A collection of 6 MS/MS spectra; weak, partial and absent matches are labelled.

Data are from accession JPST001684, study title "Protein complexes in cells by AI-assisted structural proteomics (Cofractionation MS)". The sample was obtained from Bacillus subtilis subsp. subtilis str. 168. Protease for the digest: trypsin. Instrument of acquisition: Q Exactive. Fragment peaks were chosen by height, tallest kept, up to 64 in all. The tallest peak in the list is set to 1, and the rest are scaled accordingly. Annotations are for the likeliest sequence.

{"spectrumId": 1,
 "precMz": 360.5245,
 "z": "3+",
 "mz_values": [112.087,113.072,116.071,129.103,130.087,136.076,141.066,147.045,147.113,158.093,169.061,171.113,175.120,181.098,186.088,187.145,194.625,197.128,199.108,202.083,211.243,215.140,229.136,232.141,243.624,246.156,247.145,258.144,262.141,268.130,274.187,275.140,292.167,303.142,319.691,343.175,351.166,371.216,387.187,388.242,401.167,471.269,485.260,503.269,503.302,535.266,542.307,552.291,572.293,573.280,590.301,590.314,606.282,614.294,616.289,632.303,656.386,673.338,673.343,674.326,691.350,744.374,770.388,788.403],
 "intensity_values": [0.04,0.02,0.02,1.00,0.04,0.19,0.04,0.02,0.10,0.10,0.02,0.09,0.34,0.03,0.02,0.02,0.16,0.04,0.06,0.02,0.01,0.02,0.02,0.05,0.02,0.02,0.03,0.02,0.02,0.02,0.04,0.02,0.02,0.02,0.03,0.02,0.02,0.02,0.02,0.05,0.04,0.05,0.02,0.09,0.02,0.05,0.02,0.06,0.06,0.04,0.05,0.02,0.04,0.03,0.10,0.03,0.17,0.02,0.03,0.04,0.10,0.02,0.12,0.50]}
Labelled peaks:
y1 +R 175.120
y3 +GR 388.242
y3 2+ 194.625
y4 +N[Deamidated] 503.269
y5 +S 590.301
y6 +T 691.350
y7 +P 788.403
b2 +YK 292.167
y1-NH3 158.093
y3-NH3 371.216
y4-H2O 485.260
y4-NH3 2+ 243.624
y5-H2O 572.293
y5-NH3 573.280
y6-H2O 673.338
y7-H2O 770.388
b2-NH3 275.140
internal-PT-CO 171.113
internal-PT-H2O 181.098
internal-PT 199.108
internal-PTSN[Deamidated] 401.167
internal-PTSN[Deamidated]GR 614.294
imm. R-NH3 112.087
imm. Y 136.076
Peptide call: YKPTSN[Deamidated]GRR
Match confidence: 99%
Alternative assignments: n/a
PTMs: deamidation on N6

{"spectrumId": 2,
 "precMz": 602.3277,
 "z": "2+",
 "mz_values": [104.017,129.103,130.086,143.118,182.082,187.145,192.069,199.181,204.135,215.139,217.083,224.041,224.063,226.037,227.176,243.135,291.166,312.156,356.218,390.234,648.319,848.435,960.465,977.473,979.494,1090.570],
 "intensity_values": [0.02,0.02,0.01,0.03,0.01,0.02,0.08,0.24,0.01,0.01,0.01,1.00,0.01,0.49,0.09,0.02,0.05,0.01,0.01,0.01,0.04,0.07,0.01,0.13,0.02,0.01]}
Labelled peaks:
y2 +GK 204.135
y3 +S 291.166
y4 +V 390.234
y6 +DE[Methyl] 648.319
y8 +SI 848.435
y9 +E 977.473
y10 +L 1090.570
b2 +LL 227.176
b3 +E 356.218
y1-H2O 129.103
y1-NH3 130.086
a2 199.181
Peptide call: LLESIDE[Methyl]VSGK
Match confidence: 60%
Alternative assignments: LLESID[Methyl]EVSGK 30%
The doubt is over which residue is modified.

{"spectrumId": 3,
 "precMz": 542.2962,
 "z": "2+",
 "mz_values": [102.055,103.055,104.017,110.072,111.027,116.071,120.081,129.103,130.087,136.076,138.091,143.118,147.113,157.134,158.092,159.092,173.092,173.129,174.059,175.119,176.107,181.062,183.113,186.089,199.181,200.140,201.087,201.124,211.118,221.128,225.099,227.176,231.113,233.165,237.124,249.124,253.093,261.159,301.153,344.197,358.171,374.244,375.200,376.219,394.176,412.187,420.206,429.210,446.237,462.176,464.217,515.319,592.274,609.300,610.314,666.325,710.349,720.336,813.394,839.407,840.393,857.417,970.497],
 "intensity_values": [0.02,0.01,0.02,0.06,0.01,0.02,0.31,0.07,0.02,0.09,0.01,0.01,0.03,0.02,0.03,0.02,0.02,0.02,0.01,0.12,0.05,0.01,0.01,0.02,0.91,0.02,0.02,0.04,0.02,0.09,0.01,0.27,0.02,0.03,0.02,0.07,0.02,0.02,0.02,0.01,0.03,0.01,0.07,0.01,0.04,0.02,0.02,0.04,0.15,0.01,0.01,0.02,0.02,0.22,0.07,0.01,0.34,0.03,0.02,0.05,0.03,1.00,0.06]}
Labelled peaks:
y1 +R 175.119
y3 +GE[Methyl] 375.200
y4 +A 446.237
y5 +Y 609.300
y6 +T 710.349
y7 +F 857.417
y7 2+ 429.210
y8 +I 970.497
b2 +LI 227.176
b3 +F 374.244
y1-NH3 158.092
y2-NH3 301.153
y3-NH3 358.171
y5-NH3 592.274
y7-H2O 839.407
y7-NH3 840.393
y7-H2O 2+ 420.206
a2 199.181
internal-GE[Methyl]-CO 173.092
internal-GE[Methyl] 201.087
internal-FT-CO 221.128
internal-FT-H2O 231.113
internal-IF-CO 233.165
internal-FT 249.124
internal-IF 261.159
internal-FTY-H2O 394.176
internal-FTY 412.187
imm. F 120.081
imm. Y 136.076
Peptide call: LIFTYAGE[Methyl]R
Match confidence: 90%
Alternative assignments: n/a
PTMs: methylation on E8

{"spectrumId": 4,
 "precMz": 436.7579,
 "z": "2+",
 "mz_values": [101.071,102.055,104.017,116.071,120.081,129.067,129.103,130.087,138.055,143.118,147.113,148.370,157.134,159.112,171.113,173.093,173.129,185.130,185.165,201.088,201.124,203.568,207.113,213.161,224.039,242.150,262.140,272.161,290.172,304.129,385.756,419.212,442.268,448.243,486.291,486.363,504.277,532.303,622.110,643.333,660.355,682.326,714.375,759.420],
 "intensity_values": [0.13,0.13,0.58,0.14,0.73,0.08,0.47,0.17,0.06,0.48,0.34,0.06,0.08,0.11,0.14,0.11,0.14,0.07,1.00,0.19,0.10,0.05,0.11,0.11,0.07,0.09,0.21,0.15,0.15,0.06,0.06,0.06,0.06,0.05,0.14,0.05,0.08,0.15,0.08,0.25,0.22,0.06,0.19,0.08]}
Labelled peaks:
y1 +K 147.113
y2 +E[Methyl] 290.172
y3 +E 419.212
y4 +L 532.303
y5 +Q 660.355
y6 +V 759.420
b2 +LV 213.161
y1-H2O 129.103
y1-NH3 130.087
y2-H2O 272.161
y5-NH3 643.333
a2 185.165
imm. Q 101.071
imm. E 102.055
Peptide call: LVQLEE[Methyl]K
Match confidence: 90%
Alternative assignments: n/a
PTMs: methylation on E6

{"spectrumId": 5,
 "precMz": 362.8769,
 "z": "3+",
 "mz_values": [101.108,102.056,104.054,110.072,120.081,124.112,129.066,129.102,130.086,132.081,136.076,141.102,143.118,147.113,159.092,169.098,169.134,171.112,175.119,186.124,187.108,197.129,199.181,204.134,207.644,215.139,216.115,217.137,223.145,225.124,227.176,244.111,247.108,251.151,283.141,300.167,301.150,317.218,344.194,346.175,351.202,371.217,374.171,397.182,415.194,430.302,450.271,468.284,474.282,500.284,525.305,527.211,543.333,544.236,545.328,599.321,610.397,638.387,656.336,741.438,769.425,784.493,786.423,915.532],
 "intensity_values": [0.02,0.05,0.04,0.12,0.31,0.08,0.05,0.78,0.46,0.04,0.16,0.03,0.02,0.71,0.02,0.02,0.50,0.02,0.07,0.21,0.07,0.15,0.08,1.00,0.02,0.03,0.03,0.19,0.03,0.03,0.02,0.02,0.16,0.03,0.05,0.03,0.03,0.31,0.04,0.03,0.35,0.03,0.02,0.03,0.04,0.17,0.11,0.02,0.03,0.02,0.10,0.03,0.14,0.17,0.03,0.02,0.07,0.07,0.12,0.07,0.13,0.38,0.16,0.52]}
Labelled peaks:
y1 +K 147.113
y2 +G 204.134
y3 +L 317.218
y4 +L 430.302
b3 +N[Deamidated]GK 301.150
b4 +N 415.194
b5 +E 544.236
y1-H2O 129.102
y1-NH3 130.086
y2-H2O 186.124
y2-NH3 187.108
b3-H2O 283.141
b4-H2O 397.182
b5-NH3 527.211
internal-GKN 300.167
imm. K 101.108
imm. E 102.056
Peptide call: N[Deamidated]GKNELLLGK
Match confidence: 80%
Alternative assignments: NGKN[Deamidated]ELLLGK 15%
The doubt is over which residue is modified.

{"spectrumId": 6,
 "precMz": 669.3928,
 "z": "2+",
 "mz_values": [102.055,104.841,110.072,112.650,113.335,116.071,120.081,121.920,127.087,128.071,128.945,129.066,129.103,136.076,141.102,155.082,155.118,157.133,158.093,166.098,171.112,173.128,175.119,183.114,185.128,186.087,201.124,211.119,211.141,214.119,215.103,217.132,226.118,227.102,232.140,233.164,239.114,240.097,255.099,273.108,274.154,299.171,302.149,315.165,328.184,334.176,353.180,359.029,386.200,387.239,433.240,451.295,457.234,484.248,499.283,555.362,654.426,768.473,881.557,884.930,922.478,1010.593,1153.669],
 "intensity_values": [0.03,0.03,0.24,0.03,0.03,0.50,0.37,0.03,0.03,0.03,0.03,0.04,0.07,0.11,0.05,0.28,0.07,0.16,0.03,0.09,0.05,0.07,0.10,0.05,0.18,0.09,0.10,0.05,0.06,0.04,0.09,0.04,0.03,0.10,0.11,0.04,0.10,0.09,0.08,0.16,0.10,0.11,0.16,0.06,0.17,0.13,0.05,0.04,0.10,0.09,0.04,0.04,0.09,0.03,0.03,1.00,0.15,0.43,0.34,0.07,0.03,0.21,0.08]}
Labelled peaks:
y1 +R 175.119
y2 +G 232.140
y5 +PLL 555.362
y6 +V 654.426
y7 +N 768.473
y8 +L 881.557
y9 +E 1010.593
y10 +E[Methyl] 1153.669
b2 +LA 185.128
b3 +E[Methyl] 328.184
b4 +E 457.234
y1-NH3 158.093
a2 157.133
internal-LG 171.112
internal-NV 214.119
internal-AE[Methyl] 215.103
internal-E[Methyl]E-H2O 255.099
internal-E[Methyl]E 273.108
imm. E 102.055
Peptide call: LAE[Methyl]ELNVPLLGR
Match confidence: 90%
Alternative assignments: n/a
PTMs: methylation on E3